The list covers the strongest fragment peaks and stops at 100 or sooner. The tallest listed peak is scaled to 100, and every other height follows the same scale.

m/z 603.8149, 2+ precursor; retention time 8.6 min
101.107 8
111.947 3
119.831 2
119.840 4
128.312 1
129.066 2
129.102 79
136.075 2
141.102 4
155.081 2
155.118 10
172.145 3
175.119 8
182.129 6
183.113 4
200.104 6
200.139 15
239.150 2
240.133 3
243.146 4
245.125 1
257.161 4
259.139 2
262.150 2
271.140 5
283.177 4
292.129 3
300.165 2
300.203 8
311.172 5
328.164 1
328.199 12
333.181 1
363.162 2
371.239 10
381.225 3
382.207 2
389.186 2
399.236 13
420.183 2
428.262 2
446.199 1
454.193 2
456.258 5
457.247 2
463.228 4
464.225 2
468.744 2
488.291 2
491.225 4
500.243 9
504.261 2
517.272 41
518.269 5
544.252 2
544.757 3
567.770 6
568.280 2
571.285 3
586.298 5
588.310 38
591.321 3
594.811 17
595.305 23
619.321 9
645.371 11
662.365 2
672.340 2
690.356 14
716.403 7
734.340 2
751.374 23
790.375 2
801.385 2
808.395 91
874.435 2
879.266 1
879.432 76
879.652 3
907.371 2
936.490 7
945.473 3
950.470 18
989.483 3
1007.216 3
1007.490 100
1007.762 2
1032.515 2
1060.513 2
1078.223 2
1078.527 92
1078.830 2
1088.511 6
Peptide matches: {"KAGAAGYAPSASR": 0.99}
Modifications: none
Formula: C51H83N17O17
Monoisotopic mass: 1205.6153 Da
Share of listed intensity explained: 76%
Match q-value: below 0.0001
From protein: Sel1 domain protein repeat-containing protein (Amuc_1976, B2UNS3)
Position in protein: 269-281
Protein's organism: Akkermansia muciniphila
Neutral mass: 1205.615 Da
Matched peaks:
y1 175.119
y2 262.150
y5 517.272
y6 588.310
y7 751.374
y8 808.395
y9 879.432
y10 950.470
y11 1007.490
y12 1078.527
b2 200.139
b3 257.161
b4 328.199
b5 399.236
b6 456.258
b7 619.321
b8 690.356
b10 874.435
b11 945.473
b12 1032.515
y2-NH3 245.125
y5-NH3 500.243
y6-NH3 571.285
y7-NH3 734.340
y11-H2O 989.483
y12-H2O 1060.513
b2-H2O 182.129
b2-NH3 183.113
b3-H2O 239.150
b3-NH3 240.133
b4-NH3 311.172
b5-H2O 381.225
b5-NH3 382.207
b8-H2O 672.340
a1 101.107
a2 172.145
a4 300.203
a5 371.239
a6 428.262
a7 591.321
a8 662.365
parent-H2O^2+ 594.811
parent-NH3^2+ 595.305
int. AG 129.066
int. AGA 200.104
int. AGAA 271.140
int. AGY 292.129
Imm-Y 136.075

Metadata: The biological source of the sample is Akkermansia muciniphila ATCC BAA-835. Conditions of this sample: strain: MucT (ATCC BAA-835); material: cells; medium: basal medium; treatment: vehicle control; time: 21 h. Digest: trypsin. Peptides were fragmented with HCD and the spectra were recorded on Orbitrap Exploris 480.